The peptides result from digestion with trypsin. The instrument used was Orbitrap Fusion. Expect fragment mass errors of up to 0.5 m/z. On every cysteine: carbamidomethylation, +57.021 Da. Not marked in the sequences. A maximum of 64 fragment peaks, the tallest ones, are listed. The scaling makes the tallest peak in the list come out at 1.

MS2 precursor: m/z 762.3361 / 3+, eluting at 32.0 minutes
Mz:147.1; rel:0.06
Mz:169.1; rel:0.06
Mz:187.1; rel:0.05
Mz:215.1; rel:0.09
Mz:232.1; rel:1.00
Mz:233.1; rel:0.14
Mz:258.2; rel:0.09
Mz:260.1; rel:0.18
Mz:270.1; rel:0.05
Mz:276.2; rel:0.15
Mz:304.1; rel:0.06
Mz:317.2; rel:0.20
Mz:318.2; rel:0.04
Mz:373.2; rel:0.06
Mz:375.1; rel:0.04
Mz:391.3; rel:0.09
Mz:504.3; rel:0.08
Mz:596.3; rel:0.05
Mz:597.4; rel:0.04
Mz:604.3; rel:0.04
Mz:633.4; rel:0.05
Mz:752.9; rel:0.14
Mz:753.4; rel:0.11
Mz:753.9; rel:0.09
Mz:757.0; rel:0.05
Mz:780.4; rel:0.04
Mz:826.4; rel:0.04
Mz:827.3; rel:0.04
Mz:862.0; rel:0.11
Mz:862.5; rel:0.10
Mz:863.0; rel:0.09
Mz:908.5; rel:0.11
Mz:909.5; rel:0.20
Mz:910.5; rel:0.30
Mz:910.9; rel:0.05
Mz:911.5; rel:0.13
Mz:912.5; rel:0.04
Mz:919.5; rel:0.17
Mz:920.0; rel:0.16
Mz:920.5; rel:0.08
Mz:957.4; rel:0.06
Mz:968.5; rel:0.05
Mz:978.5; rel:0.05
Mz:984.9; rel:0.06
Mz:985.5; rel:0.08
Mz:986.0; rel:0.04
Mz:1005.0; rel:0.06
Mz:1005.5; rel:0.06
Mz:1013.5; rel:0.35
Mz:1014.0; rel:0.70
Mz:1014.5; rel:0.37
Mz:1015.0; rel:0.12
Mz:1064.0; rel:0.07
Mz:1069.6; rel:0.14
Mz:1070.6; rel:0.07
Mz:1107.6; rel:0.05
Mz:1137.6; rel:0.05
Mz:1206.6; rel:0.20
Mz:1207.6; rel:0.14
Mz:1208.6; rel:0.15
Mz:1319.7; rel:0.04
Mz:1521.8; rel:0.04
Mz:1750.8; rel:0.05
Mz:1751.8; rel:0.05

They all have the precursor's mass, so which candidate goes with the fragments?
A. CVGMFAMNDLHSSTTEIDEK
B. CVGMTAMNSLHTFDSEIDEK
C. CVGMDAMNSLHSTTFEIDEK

The answer is CVGMDAMNSLHSTTFEIDEK, option C.

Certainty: 99%
Peak identities: 232.1 a(2), 1013.5 y(18)^2+, 910.5 y(16)-18^2+, 1206.6 y(10), 317.2 b(3), 260.1 b(2), 919.5 y(16)^2+, 276.2 y(2), 1069.6 y(9), 1207.6 y(10) 13C, 753.4 b(14)^2+, 862.0 y(15)^2+, 391.3 y(3), 258.2 y(2)-18, 504.3 y(4), 1070.6 y(9) 13C, 984.9 y(17)^2+, 1005.5 b(18)^2+, 373.2 y(3)-18, 147.1 y(1), 633.4 y(5), 1319.7 y(11), 826.4 y(14)^2+, 780.4 y(6)